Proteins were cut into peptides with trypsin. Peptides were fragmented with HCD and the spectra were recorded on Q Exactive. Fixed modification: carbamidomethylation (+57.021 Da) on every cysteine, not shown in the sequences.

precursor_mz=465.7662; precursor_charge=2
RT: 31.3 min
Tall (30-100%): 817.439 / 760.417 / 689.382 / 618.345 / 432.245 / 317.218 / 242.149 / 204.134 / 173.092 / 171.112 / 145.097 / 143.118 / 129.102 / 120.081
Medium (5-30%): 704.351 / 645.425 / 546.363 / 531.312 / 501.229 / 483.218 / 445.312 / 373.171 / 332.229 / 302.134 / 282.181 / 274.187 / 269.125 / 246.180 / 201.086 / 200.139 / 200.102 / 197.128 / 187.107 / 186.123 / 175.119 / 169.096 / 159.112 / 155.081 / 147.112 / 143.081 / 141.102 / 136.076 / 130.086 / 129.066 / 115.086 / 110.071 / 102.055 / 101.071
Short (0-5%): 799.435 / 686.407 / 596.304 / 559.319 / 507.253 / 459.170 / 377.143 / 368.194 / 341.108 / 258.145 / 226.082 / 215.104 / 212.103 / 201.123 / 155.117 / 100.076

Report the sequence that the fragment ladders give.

The precursor, m/z 465.7662 with charge state 2+, has neutral mass 929.518 Da.

With water plus a proton (19.018) as the starting point, the y ladder from the C-terminus reads:
y1 147.112: +128.094 = K
y2 204.134: +57.022 = G
y3 317.218: +113.084 = L/I
y4 432.245: +115.027 = D
y5 531.312: +99.067 = V
y6 618.345: +87.033 = S
y7 689.382: +71.037 = A
y8 760.417: +71.035 = A
y9 817.439: +57.022 = G
The gap from the last y ion to the whole peptide (MH+) is 113.09, which corresponds to L/I

Beginning at a proton (1.007), read the b ions from the N-terminus:
b2 171.112: +170.105 = perhaps A + V, or G + L/I (order unknown)
b3 242.149: +71.037 = A

For the matched peptide, LGAASVDLGK, the calculated mass is 929.518 Da. The ladders do not distinguish L from I.

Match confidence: very strong, 99%
Matched peaks: 101.071 -> int GA-CO | 115.086 -> int AA-CO | 129.066 -> int GA | 129.102 -> y1-H2O | 130.086 -> y1-NH3 | 143.081 -> int AA | 143.118 -> a2 | 147.112 -> y1 | 171.112 -> b2 | 186.123 -> y2-H2O | 187.107 -> y2-NH3 | 200.102 -> int GAA | 204.134 -> y2 | 215.104 -> int VD | 242.149 -> b3 | 258.145 -> int ASV | 302.134 -> int SVD | 317.218 -> y3 | 373.171 -> int ASVD | 432.245 -> y4 | 531.312 -> y5 | 596.304 -> b7-H2O | 618.345 -> y6 | 689.382 -> y7 | 760.417 -> y8 | 799.435 -> y9-H2O | 817.439 -> y9